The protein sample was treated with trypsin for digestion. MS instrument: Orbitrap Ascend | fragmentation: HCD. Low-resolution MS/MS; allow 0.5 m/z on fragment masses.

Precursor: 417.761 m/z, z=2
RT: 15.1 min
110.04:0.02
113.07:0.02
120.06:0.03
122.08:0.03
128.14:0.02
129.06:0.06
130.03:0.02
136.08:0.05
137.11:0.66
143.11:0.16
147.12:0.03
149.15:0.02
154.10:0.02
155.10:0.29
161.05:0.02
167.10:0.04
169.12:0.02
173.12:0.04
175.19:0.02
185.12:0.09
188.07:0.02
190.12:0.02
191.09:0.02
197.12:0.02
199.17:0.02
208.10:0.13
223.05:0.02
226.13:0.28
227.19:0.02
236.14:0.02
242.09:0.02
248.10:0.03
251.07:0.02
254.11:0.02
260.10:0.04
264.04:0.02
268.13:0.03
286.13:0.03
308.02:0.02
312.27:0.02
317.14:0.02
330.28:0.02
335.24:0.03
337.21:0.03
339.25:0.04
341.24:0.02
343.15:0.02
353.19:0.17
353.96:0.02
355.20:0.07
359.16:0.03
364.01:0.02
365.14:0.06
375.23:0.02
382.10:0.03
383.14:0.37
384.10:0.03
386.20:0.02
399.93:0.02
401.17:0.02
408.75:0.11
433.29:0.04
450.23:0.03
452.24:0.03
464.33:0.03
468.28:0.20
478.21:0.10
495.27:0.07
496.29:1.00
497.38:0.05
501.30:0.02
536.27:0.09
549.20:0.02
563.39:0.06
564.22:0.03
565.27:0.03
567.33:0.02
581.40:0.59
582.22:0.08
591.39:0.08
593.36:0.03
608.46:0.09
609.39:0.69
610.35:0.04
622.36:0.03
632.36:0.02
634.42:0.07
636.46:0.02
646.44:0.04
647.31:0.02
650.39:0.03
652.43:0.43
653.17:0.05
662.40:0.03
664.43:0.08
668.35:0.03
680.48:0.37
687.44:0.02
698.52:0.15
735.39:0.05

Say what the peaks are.
137.11 y1-H2O | 155.10 y1 | 208.10 y2-H2O | 226.13 a2 or y2 | 236.14 b2-H2O | 254.11 b2 | 339.25 y3 | 355.20 a3 | 365.14 b3-H2O | 383.14 b3 | 384.10 b3 13C | 408.75 parent-H2O++ | 468.28 a4 | 478.21 b4-H2O | 496.29 b4 | 497.38 b4 13C | 563.39 y5-H2O | 564.22 y5-H2O 13C | 581.40 y5 | 582.22 y5 13C | 591.39 b5-H2O | 609.39 b5 | 610.35 b5 13C | 650.39 y6-H2O | 662.40 b6-H2O | 668.35 y6 | 680.48 b6

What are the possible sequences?
R[+10.0083]SELIAK[+8.0142], secure